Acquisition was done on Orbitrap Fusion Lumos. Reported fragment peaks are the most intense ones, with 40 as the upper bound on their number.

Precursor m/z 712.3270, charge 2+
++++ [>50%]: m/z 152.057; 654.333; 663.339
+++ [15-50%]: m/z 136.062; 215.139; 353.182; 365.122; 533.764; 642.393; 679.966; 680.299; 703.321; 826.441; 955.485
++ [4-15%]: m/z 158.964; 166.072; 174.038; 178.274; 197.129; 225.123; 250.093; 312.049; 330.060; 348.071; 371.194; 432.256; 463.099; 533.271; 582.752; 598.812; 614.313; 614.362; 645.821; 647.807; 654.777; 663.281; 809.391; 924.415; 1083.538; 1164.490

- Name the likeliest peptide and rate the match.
  ELQEDS[+79.9663]PIREK, 99%

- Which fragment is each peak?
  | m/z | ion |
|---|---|
| 432.256 | y3 |
| 642.393 | y5 |
| 809.391 | y6 |
| 924.415 | y7 |
| 647.807 | y10++ |
| 371.194 | b3 |
| 826.441 | y7-H3PO4 |
| 955.485 | y8-H3PO4 |
| 1083.538 | y9-H3PO4 |
| 1164.490 | y9-NH3 |
| 582.752 | y9-NH3++ |
| 598.812 | y10-H3PO4++ |
| 225.123 | b2-H2O |
| 353.182 | b3-H2O |
| 215.139 | a2 |
| 663.339 | prec-H3PO4++ |
| 703.321 | prec-H2O++ |

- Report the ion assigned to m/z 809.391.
  m/z 809.391 = y6; the last 6 residues (SPIREK), charge 1+.